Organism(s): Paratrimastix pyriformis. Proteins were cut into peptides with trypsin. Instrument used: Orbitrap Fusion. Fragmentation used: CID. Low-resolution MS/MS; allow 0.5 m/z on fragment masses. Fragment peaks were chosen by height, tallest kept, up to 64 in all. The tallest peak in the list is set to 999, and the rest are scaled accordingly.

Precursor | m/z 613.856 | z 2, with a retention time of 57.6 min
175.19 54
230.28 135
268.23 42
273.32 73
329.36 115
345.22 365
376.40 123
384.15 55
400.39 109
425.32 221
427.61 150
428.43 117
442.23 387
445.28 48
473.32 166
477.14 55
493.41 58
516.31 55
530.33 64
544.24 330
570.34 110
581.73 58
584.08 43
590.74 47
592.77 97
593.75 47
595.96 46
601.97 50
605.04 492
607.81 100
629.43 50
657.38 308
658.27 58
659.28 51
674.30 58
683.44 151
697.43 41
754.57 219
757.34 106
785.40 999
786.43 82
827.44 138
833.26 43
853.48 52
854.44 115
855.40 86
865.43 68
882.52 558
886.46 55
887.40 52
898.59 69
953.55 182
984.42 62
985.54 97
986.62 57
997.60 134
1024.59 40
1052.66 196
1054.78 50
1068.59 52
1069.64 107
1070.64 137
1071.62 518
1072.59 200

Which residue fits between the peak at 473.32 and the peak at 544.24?
For a gap of 70.92, the match is alanine (A), with residue mass 71.04.

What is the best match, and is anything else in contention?
* [+229.1629]-DQALQPAVR: very strong

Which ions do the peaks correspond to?
b5 = 785.40 | y8 = 882.52 | p-H2O^2 = 605.04 | y4 = 442.23 | y3 or b1 = 345.22 | b3 = 544.24 | b4 = 657.38 | y4-NH3 = 425.32 | y7 = 754.57 | b8 = 1052.66 | b7 = 953.55 | b2 = 473.32 | y6 = 683.44 | y5 = 570.34 | b5 13C = 786.43 | b4 13C = 658.27 | a3 = 516.31 | y1 = 175.19 | a4 = 629.43 | a2 = 445.28 | a8 = 1024.59

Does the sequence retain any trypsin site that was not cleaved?
None were missed.

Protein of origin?
UBR-type domain-containing protein (PAPYR_8638, A0ABQ8UDN7), residues 1540 to 1548.

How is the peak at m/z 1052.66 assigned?
m/z 1052.66, ion b8, the first 8 residues (DQALQPAV), charge 1+.